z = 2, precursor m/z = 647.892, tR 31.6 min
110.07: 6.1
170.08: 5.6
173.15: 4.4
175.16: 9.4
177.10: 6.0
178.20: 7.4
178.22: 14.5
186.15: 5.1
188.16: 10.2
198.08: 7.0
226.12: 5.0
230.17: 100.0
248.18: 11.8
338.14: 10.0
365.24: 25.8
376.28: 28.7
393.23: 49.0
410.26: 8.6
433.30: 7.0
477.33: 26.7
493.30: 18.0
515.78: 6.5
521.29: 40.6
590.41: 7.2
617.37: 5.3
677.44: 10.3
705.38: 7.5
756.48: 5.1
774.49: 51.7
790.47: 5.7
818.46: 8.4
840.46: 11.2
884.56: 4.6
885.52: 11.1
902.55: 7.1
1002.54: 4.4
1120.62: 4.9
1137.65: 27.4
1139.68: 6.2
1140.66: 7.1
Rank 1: [TMT6plex]-YQPSLTK[TMT6plex]
Confidence in the match: 0.99
Mods: a TMT 6/10/11-plex tag on the N-terminus and a TMT 6/10/11-plex tag on K7 | Molecular formula: C54[13C]8H101N11[15N]2O16 | Matched intensity: 68% | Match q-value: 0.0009 | Organism: Mus musculus | Measured neutral mass: 1293.769 Da
Ions assigned:
* 226.12 = internal-QP
* 230.17 = intact tag
* 365.24 = a1
* 376.28 = y1
* 393.23 = b1
* 477.33 = y2
* 493.30 = a2
* 521.29 = b2
* 590.41 = y3
* 677.44 = y4
* 705.38 = b4
* 756.48 = y5-H2O
* 774.49 = y5
* 790.47 = a5
* 818.46 = b5
* 885.52 = y6-NH3
* 902.55 = y6

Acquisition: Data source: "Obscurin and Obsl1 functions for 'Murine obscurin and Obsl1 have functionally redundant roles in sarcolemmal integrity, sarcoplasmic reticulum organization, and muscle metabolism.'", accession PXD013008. The sample was taken from Mus musculus. The sample: run type: fraction series; material: soleus muscle. Peptides were generated by digestion with trypsin. Note that the data were acquired on LTQ Orbitrap Elite with HCD fragmentation.